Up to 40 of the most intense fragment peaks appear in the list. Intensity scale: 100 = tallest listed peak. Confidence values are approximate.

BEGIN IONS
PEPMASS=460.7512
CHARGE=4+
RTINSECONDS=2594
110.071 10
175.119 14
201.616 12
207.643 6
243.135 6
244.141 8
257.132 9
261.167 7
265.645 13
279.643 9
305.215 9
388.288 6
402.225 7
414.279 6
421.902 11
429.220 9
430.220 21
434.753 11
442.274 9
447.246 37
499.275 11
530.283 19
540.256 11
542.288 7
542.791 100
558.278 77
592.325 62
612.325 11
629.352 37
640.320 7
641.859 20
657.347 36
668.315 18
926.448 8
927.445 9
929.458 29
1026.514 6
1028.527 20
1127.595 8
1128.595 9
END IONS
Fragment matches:
m/z 175.119: y1
m/z 244.141: b2
m/z 279.643: b4++
m/z 305.215: intact tag
m/z 402.225: a3
m/z 430.220: b3
m/z 434.753: y4++
m/z 499.275: y5++
m/z 530.283: a4
m/z 542.791: y6++
m/z 558.278: b4
m/z 592.325: y7++
m/z 629.352: a5
m/z 640.320: b5-NH3
m/z 641.859: y8++
m/z 657.347: b5
Assignment: RSWQVVSEK(tmtpro)C(cam)TR
Confidence in the match: 0.99
Other candidates: none found
PTMs: a TMTpro tag on K9 and carbamidomethylation on C10 | Monoisotopic mass: 1838.9746 Da | Bonds covered: 8 of 11 | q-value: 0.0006 | Protein: Titin (Ttn, A2ASS6) | Order taken from the database: R1-S2, K9-T11

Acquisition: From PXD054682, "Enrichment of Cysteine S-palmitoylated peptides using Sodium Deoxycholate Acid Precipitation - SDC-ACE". The study covers Acyrthosiphon pisum and Mus musculus. Sample details: material: tissue membrane protein fraction (pooled TMT mix of six tissues); tmt channels: kidney, heart, brain, liver, brown adipose tissue, white adipose tissue (2 replicates each), tissue mixture; extract: SDC-ACE enriched de-palmitoylated peptides; method: TMTpro labelling, high pH RP fractionation, Orbitrap Exploris 480, HCD; fraction: high pH fraction 04. Digestion: trypsin. Fragmentation method: HCD.